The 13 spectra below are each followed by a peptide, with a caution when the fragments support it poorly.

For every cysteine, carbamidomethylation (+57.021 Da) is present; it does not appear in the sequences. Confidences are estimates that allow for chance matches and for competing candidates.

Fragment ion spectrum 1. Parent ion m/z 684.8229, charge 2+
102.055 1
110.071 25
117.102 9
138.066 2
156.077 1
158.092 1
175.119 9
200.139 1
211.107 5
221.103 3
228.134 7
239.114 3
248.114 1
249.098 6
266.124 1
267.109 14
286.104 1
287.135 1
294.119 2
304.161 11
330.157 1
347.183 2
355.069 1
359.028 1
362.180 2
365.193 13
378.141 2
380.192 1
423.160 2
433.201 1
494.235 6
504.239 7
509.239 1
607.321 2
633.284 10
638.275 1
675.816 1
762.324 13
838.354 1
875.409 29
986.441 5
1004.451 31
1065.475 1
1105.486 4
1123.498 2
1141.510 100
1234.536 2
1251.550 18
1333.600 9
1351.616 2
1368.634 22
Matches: {"VQHELEEAEER": 0.99}
Calculated monoisotopic mass: 1367.6317 Da | Bond coverage: 9 of 10 | Residues whose order the peaks leave open: V1-Q2
Ions assigned:
102.055	imm(E)
110.071	imm(H)
158.092	y1-NH3
175.119	y1
200.139	a2
211.107	b2-NH3
228.134	b2
239.114	int HE-CO
249.098	int HE-H2O
266.124	int QH
267.109	int HE
287.135	y2-NH3
304.161	y2
347.183	b3-H2O
362.180	int HEL-H2O
365.193	b3
380.192	int HEL
433.201	y3
494.235	b4
504.239	y4
607.321	b5
633.284	y5
675.816	parent-H2O 2+
762.324	y6
875.409	y7
986.441	y8-H2O
1004.451	y8
1065.475	b9
1123.498	y9-H2O
1141.510	y9
1251.550	y10-H2O
1368.634	parent

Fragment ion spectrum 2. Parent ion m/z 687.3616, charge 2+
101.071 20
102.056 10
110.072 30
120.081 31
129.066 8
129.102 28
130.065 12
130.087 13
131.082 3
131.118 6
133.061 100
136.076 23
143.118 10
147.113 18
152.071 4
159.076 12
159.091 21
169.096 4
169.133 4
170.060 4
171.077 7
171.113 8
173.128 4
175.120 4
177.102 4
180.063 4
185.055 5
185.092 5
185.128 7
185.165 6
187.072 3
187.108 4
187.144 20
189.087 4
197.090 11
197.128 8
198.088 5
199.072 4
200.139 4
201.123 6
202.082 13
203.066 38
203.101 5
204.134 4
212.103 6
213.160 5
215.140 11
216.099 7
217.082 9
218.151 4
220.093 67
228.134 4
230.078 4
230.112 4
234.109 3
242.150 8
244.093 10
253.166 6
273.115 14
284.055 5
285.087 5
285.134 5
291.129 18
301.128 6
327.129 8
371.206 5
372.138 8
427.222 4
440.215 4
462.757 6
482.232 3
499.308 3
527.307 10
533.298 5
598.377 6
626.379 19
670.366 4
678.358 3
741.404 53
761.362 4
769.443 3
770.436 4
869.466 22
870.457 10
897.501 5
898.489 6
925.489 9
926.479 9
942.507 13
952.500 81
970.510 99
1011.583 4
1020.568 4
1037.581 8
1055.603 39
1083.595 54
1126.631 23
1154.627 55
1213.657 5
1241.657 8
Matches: {"LRAWVDQTIASN": 0.99}
Calculated monoisotopic mass: 1372.7099 Da | Bond coverage: 8 of 11 | Residues whose order the peaks leave open: L1-W4
Ions assigned:
101.071	imm(Q)
131.082	int AS-CO
133.061	y1
159.076	int AS
159.091	imm(W)
185.128	int IA
187.144	int TI-CO
197.128	int TI-H2O
202.082	y2-H2O
203.066	y2-NH3
212.103	int QT-H2O
215.140	int TI
216.099	int DQ-CO
220.093	y2
230.112	int QT
244.093	int DQ
253.166	b2-NH3
291.129	y3
371.206	b6 2+
527.307	b4
533.298	b9-H2O 2+
626.379	b5
678.358	parent-H2O 2+
741.404	b6
869.466	b7
952.500	b8-H2O
970.510	b8
1055.603	a9
1083.595	b9
1126.631	a10
1154.627	b10
1241.657	b11

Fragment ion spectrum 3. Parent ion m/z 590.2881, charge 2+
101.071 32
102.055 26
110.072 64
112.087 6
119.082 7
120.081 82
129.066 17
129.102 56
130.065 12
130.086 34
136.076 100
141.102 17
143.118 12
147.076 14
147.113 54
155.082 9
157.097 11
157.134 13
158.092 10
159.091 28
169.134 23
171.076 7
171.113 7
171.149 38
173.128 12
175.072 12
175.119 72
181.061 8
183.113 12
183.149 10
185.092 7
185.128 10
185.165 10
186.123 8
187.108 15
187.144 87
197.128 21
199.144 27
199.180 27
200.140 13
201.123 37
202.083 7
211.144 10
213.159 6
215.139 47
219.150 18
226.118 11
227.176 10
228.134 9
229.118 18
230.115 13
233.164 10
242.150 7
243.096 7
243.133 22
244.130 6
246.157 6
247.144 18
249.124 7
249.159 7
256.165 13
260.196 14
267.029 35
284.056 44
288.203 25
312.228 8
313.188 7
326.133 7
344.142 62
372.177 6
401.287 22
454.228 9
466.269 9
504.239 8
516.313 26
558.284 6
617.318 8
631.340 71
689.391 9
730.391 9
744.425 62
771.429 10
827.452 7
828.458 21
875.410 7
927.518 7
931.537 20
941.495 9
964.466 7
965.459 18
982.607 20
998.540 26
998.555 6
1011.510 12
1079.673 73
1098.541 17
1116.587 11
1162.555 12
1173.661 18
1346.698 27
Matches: {"SSNM[+15.9949]LDDILR": 0.99}
Calculated monoisotopic mass: 1178.5601 Da | Bond coverage: 7 of 9 | Residues whose order the peaks leave open: N3-M4
Ions assigned:
112.087	imm(R-NH3)
147.076	a2
158.092	y1-NH3
175.072	b2
175.119	y1
288.203	y2
401.287	y3
516.313	y4
558.284	parent-CH4SO 2+
631.340	y5
744.425	y6

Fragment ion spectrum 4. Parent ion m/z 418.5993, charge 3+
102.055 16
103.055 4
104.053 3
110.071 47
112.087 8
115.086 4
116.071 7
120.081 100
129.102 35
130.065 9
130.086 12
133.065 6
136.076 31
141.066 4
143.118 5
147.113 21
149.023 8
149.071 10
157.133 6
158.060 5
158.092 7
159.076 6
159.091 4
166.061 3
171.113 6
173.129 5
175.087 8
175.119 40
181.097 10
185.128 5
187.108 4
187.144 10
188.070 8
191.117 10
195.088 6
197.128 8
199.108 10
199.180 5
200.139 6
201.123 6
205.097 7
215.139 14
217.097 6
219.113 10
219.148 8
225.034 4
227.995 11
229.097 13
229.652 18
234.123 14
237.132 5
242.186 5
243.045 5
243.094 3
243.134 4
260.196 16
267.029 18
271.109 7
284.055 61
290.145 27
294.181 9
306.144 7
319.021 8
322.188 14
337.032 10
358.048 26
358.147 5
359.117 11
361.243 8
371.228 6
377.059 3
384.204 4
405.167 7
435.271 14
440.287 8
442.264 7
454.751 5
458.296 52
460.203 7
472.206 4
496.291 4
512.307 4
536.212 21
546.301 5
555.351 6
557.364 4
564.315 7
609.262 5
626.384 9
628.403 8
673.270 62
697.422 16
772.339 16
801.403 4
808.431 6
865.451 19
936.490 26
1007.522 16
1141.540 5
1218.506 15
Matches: {"AKLELAAVPTIK": 0.99}
Calculated monoisotopic mass: 1252.7755 Da | Bond coverage: 9 of 11 | Residues whose order the peaks leave open: A1-K2, L3-E4
Ions assigned:
102.055	imm(E)
129.102	y1-H2O
130.086	y1-NH3
147.113	y1
200.139	b2
229.652	y4 2+
242.186	y2-H2O
260.196	y2
361.243	y3
440.287	y4-H2O
442.264	b4
458.296	y4
555.351	b5
557.364	y5
626.384	b6
628.403	y6
697.422	b7

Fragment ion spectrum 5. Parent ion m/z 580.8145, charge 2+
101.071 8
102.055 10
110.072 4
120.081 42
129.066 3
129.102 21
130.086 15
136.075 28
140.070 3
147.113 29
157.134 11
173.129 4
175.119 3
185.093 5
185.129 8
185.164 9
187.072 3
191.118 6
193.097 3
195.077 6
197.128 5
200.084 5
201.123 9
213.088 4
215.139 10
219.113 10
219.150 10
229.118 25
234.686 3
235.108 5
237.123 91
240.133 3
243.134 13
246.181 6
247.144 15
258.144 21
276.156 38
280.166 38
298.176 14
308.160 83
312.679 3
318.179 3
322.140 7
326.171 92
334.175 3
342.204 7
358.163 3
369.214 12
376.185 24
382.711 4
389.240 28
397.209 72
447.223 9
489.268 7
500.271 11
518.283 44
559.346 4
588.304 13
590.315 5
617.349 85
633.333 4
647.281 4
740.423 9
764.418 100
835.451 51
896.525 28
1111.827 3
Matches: {"[-17.0265]-QTLAFVEIEK": 0.99}
Calculated monoisotopic mass: 1159.6125 Da | Bond coverage: 8 of 9 | Residues whose order the peaks leave open: Q1-T2
Ions assigned:
101.071	imm(Q)
102.055	imm(E)
120.081	imm(F)
129.102	y1-H2O
130.086	y1-NH3
147.113	y1
157.134	int LA-CO
185.093	a2
185.129	int LA
191.118	int AF-CO
195.077	b2-H2O
197.128	int TL-H2O
201.123	int VE-CO
213.088	b2
215.139	int TL
219.113	int AF
219.150	int FV-CO
229.118	int VE
243.134	int EI
247.144	int FV
258.144	y2-H2O
276.156	y2
298.176	a3
308.160	b3-H2O
318.179	int AFV
326.171	b3
342.204	int VEI
369.214	a4
376.185	int FVE
382.711	y6 2+
389.240	y3
397.209	b4
447.223	int AFVE
489.268	int FVEI
500.271	y4-H2O
518.283	y4
617.349	y5
764.418	y6
835.451	y7

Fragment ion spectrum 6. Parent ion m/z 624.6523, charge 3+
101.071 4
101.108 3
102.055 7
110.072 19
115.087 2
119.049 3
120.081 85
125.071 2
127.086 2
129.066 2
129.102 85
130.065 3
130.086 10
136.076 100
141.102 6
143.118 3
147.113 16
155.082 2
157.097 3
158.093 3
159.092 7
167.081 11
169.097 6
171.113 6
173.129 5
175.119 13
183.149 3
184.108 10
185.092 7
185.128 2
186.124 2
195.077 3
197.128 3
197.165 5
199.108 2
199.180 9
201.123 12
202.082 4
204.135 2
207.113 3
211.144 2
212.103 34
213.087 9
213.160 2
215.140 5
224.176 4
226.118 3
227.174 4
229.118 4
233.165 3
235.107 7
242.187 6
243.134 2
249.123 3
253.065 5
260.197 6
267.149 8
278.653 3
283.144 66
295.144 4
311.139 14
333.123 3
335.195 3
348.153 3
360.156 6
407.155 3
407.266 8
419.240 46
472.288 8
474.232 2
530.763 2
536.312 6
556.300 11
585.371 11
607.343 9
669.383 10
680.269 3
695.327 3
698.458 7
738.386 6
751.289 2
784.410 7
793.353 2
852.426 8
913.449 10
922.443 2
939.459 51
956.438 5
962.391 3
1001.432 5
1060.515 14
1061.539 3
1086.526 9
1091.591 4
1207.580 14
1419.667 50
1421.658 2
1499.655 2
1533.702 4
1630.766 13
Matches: {"KIPNPDFFEDLHPFR": 0.99}
Calculated monoisotopic mass: 1870.9366 Da | Bond coverage: 11 of 14 | Residues whose order the peaks leave open: K1-I2, P5-D6, P13-F14
Ions assigned:
101.108	a1
102.055	imm(E)
110.072	imm(H)
120.081	imm(F)
158.093	y1-NH3
175.119	y1
224.176	b2-H2O
242.187	b2
278.653	y4 2+
335.195	y5 2+
360.156	int PDF
419.240	y3
530.763	y8 2+
556.300	y4
669.383	y5
751.289	int PDFFED
784.410	y6
913.449	y7
1060.515	y8
1207.580	y9
1419.667	y11
1533.702	y12
1630.766	y13

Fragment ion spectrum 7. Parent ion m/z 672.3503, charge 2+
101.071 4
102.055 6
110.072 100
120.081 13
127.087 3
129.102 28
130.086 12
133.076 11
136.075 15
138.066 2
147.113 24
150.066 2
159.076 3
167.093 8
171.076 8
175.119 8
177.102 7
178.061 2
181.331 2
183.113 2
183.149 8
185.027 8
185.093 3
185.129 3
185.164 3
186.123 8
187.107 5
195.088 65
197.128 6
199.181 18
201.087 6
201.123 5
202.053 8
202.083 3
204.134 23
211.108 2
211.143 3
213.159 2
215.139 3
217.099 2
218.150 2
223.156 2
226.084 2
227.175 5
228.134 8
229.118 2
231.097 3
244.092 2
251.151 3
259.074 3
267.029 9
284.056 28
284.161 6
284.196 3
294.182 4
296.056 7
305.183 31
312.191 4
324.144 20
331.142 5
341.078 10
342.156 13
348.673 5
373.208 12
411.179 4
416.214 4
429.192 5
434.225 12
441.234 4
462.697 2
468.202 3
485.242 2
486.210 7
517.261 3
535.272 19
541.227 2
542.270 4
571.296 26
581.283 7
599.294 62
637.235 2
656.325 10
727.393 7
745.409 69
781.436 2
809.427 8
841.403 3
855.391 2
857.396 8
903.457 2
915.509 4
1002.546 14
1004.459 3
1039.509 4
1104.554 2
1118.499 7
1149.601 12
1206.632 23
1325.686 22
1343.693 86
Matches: {"HGFSGIPITETGK": 0.99}
Calculated monoisotopic mass: 1342.6881 Da | Bond coverage: 12 of 12 | Residues whose order the peaks leave open: none
Ions assigned:
102.055	imm(E)
110.072	imm(H)
120.081	imm(F)
129.102	y1-H2O
130.086	y1-NH3
147.113	y1
159.076	int TG
167.093	a2
183.149	int IP-CO
186.123	y2-H2O
187.107	y2-NH3
195.088	b2
197.128	int IT-H2O
204.134	y2
211.143	int IP
215.139	int IT
231.097	int TE
294.182	int PIT-H2O
305.183	y3
312.191	int PIT
324.144	b3-H2O
342.156	b3
348.673	b7 2+
373.208	y7 2+
411.179	b4-H2O
416.214	y4-H2O
429.192	b4
434.225	y4
441.234	int PITE
468.202	b5-H2O
486.210	b5
517.261	y5-H2O
535.272	y5
571.296	a6
581.283	b6-H2O
599.294	b6
727.393	y7-H2O
745.409	y7
781.436	a8
809.427	b8
915.509	y9
1002.546	y10
1206.632	y12
1343.693	parent

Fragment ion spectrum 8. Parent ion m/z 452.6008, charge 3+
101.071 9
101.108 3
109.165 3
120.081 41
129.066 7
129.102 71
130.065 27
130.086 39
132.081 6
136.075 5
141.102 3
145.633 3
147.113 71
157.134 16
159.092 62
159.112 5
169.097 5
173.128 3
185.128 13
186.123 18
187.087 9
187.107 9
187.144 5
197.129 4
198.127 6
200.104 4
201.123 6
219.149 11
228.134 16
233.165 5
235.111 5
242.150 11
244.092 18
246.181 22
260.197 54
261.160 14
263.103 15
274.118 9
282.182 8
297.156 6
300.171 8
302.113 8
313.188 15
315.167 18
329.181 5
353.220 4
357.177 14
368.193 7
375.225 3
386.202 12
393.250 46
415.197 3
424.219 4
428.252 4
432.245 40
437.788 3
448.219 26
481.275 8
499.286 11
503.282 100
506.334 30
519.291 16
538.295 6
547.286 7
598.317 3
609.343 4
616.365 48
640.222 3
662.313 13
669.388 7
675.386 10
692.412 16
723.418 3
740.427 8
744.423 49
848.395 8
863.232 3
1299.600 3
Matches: {"LSVQALGALAGDLK": 0.99}
Calculated monoisotopic mass: 1354.7820 Da | Bond coverage: 11 of 13 | Residues whose order the peaks leave open: L1-S2, V3-Q4
Ions assigned:
101.071	imm(Q)
101.108	imm(K)
129.102	y1-H2O
130.086	y1-NH3
147.113	y1
173.128	a2
201.123	b2
242.150	int ALG
244.092	int AGD
260.197	y2
282.182	b3-H2O
297.156	int SVQ-H2O
300.171	y6-NH3 2+
313.188	int QAL
315.167	int SVQ
357.177	int LAGD
375.225	y3
386.202	int SVQA
428.252	b4
432.245	y4
481.275	b5-H2O
499.286	b5
503.282	y5
616.365	y6
669.388	b7
740.427	b8
744.423	y8

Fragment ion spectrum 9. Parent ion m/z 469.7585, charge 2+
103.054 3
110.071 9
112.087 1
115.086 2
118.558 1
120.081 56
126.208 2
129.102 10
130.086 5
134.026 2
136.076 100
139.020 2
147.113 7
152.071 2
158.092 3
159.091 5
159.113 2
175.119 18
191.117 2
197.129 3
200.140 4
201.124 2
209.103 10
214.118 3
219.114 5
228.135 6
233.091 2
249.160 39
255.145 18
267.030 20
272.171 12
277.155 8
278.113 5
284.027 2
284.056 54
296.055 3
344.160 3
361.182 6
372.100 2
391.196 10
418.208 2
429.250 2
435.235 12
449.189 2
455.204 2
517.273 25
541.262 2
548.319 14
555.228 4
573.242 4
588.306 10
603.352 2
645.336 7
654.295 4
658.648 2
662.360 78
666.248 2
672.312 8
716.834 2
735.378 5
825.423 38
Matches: {"IYNLYPR": 0.99}
Calculated monoisotopic mass: 937.5022 Da | Bond coverage: 6 of 6 | Residues whose order the peaks leave open: none
Ions assigned:
112.087	imm(R-NH3)
136.076	imm(Y)
158.092	y1-NH3
175.119	y1
200.140	int NL-CO
228.135	int NL
249.160	a2
255.145	y2-NH3
272.171	y2
277.155	b2
278.113	int YN
391.196	b3
418.208	y3-NH3
435.235	y3
548.319	y4
645.336	y5-NH3
662.360	y5
825.423	y6

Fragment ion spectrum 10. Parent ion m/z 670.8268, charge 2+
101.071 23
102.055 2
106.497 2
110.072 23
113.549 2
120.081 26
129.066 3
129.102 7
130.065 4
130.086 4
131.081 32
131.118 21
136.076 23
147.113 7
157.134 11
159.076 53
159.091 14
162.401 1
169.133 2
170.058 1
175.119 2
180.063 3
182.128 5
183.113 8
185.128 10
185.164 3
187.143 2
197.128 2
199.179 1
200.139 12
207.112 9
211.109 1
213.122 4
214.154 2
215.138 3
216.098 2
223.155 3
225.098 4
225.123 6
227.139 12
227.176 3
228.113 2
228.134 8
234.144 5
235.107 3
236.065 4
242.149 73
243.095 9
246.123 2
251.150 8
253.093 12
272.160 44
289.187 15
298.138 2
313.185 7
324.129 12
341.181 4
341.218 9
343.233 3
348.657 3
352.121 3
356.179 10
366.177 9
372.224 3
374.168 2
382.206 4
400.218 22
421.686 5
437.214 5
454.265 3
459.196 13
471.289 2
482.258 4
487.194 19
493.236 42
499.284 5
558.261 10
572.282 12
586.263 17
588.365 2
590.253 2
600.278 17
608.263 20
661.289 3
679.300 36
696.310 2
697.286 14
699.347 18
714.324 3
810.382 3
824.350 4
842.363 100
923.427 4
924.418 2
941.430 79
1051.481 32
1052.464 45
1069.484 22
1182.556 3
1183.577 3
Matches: {"TLGQEDVLM[+15.9949]YR": 0.80, "another sequence or form": 0.20}
Ions assigned:
101.071	imm(Q)
102.055	imm(E)
136.076	imm(Y)
175.119	y1
187.143	a2
197.128	b2-H2O
215.138	b2
272.160	b3
372.224	a4
382.206	b4-H2O
400.218	b4
923.427	y7-H2O
924.418	y7-NH3
941.430	y7
1051.481	y8-H2O
1052.464	y8-NH3

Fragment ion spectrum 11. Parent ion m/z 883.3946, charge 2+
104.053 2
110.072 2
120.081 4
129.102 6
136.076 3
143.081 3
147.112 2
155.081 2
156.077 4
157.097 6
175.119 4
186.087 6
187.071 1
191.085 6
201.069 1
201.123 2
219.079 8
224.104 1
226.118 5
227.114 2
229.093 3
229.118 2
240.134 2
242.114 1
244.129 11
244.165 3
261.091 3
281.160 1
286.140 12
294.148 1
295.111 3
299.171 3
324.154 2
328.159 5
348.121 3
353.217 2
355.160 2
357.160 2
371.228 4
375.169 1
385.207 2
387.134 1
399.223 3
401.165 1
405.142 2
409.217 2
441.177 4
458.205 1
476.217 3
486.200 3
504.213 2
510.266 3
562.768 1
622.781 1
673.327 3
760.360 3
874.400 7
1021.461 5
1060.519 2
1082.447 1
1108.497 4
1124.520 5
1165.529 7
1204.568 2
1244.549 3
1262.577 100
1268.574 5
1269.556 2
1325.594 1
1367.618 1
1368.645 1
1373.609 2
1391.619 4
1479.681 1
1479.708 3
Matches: {"GVSMEPGSFNSYTAYR": 0.99}
Calculated monoisotopic mass: 1764.7777 Da | Bond coverage: 13 of 15 | Residues whose order the peaks leave open: G1-V2, A14-Y15
Ions assigned:
104.053	imm(M)
120.081	imm(F)
129.102	a2
136.076	imm(Y)
155.081	int PG
157.097	b2
175.119	y1
191.085	int SM-CO
201.069	int SM-H2O
219.079	int SM
224.104	int PGS-H2O
226.118	b3-H2O
242.114	int PGS
244.129	b3
261.091	int ME
348.121	int SME
357.160	b4-H2O
375.169	b4
409.217	y3
476.217	a5
486.200	b5-H2O
504.213	b5
510.266	y4
622.781	y11-H2O 2+
673.327	y5
760.360	y6
874.400	y7
1021.461	y8
1108.497	y9
1165.529	y10
1262.577	y11
1373.609	y12-H2O
1391.619	y12

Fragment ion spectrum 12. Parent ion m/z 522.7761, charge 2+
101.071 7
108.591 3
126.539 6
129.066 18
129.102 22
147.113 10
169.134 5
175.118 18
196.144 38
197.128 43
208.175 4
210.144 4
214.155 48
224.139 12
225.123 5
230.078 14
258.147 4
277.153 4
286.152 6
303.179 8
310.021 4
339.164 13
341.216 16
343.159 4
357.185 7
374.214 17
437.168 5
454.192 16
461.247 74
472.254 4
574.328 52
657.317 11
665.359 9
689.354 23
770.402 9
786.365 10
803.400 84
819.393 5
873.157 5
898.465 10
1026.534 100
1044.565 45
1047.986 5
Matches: {"QINDLSAQR": 0.50, "QLNDLSAQR": 0.50}
These differ only by I and L, which have the same mass.
Ions assigned for the leading candidate:
101.071	a1
175.118	y1
214.155	a2
224.139	b2-H2O
225.123	b2-NH3
230.078	int ND
286.152	y2-NH3
303.179	y2
339.164	b3-NH3
343.159	int IND
357.185	y3-NH3
374.214	y3
454.192	b4-NH3
461.247	y4
574.328	y5
689.354	y6
786.365	y7-NH3
803.400	y7
898.465	y8-H2O

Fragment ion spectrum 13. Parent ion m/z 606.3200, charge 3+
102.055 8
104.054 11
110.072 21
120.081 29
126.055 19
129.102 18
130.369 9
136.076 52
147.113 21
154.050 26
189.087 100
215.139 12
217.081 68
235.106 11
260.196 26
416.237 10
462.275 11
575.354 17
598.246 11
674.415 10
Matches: {"SELTGHFEELVLAMLK": 0.90}
Calculated monoisotopic mass: 1815.9441 Da | Bond coverage: 6 of 15 | Residues whose order the peaks leave open: S1-E2, L3-L10, A13-M14
Ions assigned:
102.055	imm(E)
104.054	imm(M)
110.072	imm(H)
120.081	imm(F)
129.102	y1-H2O
147.113	y1
189.087	a2
215.139	int LT
217.081	b2
260.196	y2
462.275	y4
575.354	y5
674.415	y6

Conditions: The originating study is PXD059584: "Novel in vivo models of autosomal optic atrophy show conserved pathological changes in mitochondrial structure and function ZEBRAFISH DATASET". The sample is from Danio rerio. The study tests how loss of Opa1, the gene behind autosomal optic atrophy, affects mitochondrial proteins in vivo, using zebrafish opa1 crispant larvae. Heads of opa1 crispant and buffer-injected control larvae at about 123 hours post fertilisation were compared by label-free proteomics. Proteolysis was carried out with trypsin. Instrument | Q Exactive. Fragments with a clear isotope pattern were recalculated as singly charged ions.